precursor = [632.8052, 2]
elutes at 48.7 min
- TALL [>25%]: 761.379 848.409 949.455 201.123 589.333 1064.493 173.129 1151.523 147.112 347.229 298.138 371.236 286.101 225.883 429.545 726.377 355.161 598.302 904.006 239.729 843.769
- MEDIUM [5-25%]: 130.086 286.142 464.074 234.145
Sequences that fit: {"LSDTSGDSGANLK": "almost certain"}
Modified residues: none
Calculated monoisotopic mass: 1263.5943 Da
Cleavages seen: 7 of 12
Protein: V-type proton ATPase subunit G (LOC112286351, A9RRP0)
Precursor neutral mass: 1263.596 Da
Identified fragments: 130.086 is y1-NH3 | 147.112 is y1 | 173.129 is a2 | 201.123 is b2 | 298.138 is b3-H2O | 589.333 is y6 | 761.379 is y8 | 848.409 is y9 | 949.455 is y10 | 1064.493 is y11 | 1151.523 is y12

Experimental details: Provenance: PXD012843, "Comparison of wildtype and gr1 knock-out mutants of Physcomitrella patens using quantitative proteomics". The sample derives from Physcomitrium patens. The sample: material: protonema; treatment: high light; time: 1 h; mixed genotypes: wild type background (plastid roGFP2 sensor line) and gr1 knockout. Cleaved with trypsin. The spectra come from Q Exactive, and fragmentation was by HCD.